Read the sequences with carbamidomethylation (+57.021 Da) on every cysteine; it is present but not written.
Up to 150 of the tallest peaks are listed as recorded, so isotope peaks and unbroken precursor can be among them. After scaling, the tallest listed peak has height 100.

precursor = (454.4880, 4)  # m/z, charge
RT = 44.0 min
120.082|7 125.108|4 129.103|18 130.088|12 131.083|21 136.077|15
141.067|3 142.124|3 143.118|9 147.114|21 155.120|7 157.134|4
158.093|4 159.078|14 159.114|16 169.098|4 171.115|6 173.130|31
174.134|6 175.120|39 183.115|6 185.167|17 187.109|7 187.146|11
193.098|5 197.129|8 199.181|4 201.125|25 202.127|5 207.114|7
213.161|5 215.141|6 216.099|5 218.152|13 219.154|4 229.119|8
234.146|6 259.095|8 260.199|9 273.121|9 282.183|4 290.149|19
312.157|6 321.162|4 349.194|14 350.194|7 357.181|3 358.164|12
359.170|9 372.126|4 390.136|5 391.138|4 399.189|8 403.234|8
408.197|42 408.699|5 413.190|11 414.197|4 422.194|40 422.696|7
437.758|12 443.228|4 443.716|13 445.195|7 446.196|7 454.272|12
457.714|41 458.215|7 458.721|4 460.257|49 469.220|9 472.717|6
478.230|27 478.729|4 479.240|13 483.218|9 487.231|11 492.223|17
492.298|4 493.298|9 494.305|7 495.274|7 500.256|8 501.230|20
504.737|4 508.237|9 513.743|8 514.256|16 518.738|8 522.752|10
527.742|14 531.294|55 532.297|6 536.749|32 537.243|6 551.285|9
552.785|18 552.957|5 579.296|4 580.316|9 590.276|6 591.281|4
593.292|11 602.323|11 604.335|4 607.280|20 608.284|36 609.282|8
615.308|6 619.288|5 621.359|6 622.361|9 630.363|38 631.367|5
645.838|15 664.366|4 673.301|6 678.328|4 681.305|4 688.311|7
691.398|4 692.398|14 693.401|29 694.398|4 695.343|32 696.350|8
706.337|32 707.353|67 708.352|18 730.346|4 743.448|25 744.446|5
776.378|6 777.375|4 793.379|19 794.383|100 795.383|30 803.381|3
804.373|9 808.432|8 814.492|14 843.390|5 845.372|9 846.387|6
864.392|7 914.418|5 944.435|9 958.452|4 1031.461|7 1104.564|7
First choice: GTSDRPYSHALVAGIDR
Match confidence: high
Close rivals: n/a
Mods: none; Theoretical neutral mass: 1813.9071 Da; Matched intensity: 25%; Cleavages seen: 10 of 16; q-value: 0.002; From protein: Large ribosomal subunit protein eL27 (RPL27, P61353); Position in protein: 32-48; Order taken from the database: G1-T2, S3-S8
Assigned peaks:
ion	m/z
a2+	131.083
Imm-Y	136.077
b2-H2O+	141.067
y1-NH3+	158.093
b2+	159.078
y1+	175.120
y2-NH3+	273.121
y2+	290.149
int AGID	357.181
int SDR	359.170
y3+	403.234
y4-NH3+	443.228
y4+	460.257
b9-H2O++	492.223
b9++	501.230
b10-H2O++	527.742
y5+	531.294
y5+ isotope	532.297
b10++	536.749
y15+++	552.957
b11++	593.292
y6+	630.363
y6+ isotope	631.367
y7+	743.448
y7+ isotope	744.446
y8+	814.492
b8-H2O+	846.387
b8+	864.392

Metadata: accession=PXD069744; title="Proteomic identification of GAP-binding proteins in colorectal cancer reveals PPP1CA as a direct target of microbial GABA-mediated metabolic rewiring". The sample comes from Homo sapiens. Conditions of this sample: strain: RKO; material: cell lysate; health: colorectal cancer; treatment: glyceraldehyde 3-phosphate. The peptides result from digestion with trypsin. These are HCD spectra acquired on Orbitrap Fusion Lumos.